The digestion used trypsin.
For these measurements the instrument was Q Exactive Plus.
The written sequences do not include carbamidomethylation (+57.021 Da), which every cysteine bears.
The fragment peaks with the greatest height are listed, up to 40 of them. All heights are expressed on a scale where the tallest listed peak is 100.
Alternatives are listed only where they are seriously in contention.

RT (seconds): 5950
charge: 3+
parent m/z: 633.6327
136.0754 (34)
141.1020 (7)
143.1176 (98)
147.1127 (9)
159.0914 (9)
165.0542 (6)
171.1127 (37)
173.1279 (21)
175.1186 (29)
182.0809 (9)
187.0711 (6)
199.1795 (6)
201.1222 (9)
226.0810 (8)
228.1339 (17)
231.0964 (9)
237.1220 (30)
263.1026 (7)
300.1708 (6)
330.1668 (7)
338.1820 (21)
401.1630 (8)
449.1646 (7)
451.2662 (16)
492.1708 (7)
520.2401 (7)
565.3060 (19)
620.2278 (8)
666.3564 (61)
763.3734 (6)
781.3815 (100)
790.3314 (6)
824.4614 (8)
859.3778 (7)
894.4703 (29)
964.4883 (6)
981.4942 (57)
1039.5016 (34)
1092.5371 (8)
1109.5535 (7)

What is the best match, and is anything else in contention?
AVDDFNQQSLDTNLYR
Reliability: firm, 99%
Not ruled out: nothing close

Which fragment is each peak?
Y immonium at 136.0754, a2 at 143.1176, b2 at 171.1127, int(SL-CO) at 173.1279, y1 at 175.1186, int(SL) at 201.1222, int(NL) at 228.1339, int(DF) at 263.1026, int(LDT) at 330.1668, y2 at 338.1820, b4 at 401.1630, y3 at 451.2662, int(DDFN) at 492.1708, y4 at 565.3060, y5 at 666.3564, y6-H2O at 763.3734, y6 at 781.3815, b7 at 790.3314, y7 at 894.4703, y8 at 981.4942, y9-NH3 at 1092.5371, y9 at 1109.5535

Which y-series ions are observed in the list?
y1, y2, y3, y4, y5, y6, y7, y8 and y9.

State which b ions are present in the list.
b2, b4 and b7.

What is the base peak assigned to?
m/z 781.3815 is y6: the last 6 residues (DTNLYR), charge 1+.